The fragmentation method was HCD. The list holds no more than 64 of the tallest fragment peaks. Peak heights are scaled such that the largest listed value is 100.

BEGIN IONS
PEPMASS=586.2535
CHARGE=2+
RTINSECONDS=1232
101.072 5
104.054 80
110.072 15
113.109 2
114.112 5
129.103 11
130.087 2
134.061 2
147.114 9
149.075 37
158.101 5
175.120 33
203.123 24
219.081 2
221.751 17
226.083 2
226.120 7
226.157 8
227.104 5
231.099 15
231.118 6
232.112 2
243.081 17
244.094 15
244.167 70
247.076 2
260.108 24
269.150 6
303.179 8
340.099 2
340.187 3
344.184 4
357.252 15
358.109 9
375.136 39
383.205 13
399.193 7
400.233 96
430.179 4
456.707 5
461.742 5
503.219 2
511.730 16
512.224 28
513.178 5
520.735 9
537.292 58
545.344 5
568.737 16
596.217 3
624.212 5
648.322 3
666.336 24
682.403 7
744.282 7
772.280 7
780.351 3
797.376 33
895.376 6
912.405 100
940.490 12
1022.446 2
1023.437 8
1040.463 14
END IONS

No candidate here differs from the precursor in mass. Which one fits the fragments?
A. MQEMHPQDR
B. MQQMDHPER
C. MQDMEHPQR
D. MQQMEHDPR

MQDMEHPQR, listed as C.

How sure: confident
Peak identities:
mz,ion
101.072,Q immonium
104.054,M immonium
110.072,H immonium
175.120,y1
219.081,int(DM-CO)
226.120,int(PQ)
232.112,a2
243.081,b2-NH3
244.094,int(QD)
247.076,int(DM)
260.108,b2
269.150,y4++
303.179,y2
358.109,b3-NH3
375.136,b3
383.205,y3-NH3
399.193,y6++
400.233,y3
456.707,y7++
511.730,y8-H2O++
512.224,y8-NH3++
513.178,int(DMEH)
520.735,y8++
537.292,y4
648.322,y5-H2O
666.336,y5
744.282,a6
772.280,b6
780.351,y6-NH3
797.376,y6
895.376,y7-NH3
912.405,y7
1022.446,y8-H2O
1023.437,y8-NH3
1040.463,y8